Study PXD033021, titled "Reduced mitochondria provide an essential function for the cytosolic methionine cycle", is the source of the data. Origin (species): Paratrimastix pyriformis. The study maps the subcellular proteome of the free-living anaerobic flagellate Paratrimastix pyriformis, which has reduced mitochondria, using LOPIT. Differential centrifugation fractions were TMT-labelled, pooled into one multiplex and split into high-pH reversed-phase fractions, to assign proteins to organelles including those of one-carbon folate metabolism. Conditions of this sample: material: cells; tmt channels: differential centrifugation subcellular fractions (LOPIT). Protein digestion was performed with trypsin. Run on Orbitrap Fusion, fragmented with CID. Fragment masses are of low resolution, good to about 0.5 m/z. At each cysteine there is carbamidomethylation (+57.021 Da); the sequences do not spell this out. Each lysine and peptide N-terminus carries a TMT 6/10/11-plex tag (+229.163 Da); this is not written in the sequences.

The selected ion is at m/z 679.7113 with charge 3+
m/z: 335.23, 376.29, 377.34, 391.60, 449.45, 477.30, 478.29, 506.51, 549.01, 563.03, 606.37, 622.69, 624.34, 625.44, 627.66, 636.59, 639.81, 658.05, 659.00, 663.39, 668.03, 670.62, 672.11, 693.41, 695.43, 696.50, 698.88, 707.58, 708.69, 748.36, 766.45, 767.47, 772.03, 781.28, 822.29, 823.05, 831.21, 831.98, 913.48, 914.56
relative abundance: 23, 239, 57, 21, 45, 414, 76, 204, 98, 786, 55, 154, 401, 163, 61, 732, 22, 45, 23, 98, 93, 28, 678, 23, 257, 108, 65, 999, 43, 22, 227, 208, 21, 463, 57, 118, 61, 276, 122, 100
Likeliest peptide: TSHNIDNLFAAFTK
Reliability: 99%
Alternative assignments: none close
Modifications: only the fixed ones; Monoisotopic mass: 2036.1097 Da; Precursor mass error: +1.2 ppm; Bond coverage: 9 of 13; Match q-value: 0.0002; Organism: Paratrimastix pyriformis; Residues the ladder does not order: T1-N4, I5-D6
What each peak is: b11^2+ at 707.58, b8^2+ at 563.03, b9^2+ at 636.59, b10^2+ at 672.11, b12^2+ at 781.28, y2 at 477.30, y3 at 624.34, y4 at 695.43, y1 at 376.29, y5 at 766.45, b7^2+ at 506.51, y3 13C at 625.44, y6 at 913.48, y4 13C at 696.50, y2 13C at 478.29, y1 13C at 377.34, y3-H2O at 606.37, b6^2+ at 449.45, b4^2+ at 335.23, y5-H2O at 748.36, b12-H2O^2+ at 772.03